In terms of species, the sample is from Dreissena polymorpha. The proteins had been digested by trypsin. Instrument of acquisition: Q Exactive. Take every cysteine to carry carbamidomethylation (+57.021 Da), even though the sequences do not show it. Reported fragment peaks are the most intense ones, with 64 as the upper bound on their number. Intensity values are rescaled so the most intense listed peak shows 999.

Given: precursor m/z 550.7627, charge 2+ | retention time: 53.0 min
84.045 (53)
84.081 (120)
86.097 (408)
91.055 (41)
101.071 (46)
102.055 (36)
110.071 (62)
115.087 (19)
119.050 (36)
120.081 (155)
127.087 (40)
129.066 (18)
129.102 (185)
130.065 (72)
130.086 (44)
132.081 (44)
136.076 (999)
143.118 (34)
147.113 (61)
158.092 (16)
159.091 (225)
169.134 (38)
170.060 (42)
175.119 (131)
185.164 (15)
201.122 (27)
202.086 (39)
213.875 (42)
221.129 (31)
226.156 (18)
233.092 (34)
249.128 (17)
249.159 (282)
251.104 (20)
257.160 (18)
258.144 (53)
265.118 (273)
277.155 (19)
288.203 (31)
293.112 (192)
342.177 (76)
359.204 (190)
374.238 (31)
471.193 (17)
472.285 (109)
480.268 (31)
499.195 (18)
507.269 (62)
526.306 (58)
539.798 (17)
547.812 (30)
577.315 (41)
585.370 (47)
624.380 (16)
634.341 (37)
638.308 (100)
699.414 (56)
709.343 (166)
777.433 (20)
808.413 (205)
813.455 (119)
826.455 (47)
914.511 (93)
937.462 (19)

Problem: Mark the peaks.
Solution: 84.045 is immonium E-H2O, 102.055 is immonium E, 120.081 is immonium F, 136.076 is immonium Y, 158.092 is y1-NH3, 175.119 is y1, 265.118 is a2, 293.112 is b2, 507.269 is y4, 638.308 is y5, 709.343 is y6, 808.413 is y7, 937.462 is y8

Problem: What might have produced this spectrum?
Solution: YEVAMANFR [high, 99%]
Likely also present: WTNNLLPSR (2+), giving 359.204 is y3, 472.285 is y4, 585.370 is y5, 699.414 is y6, 813.455 is y7, 914.511 is y8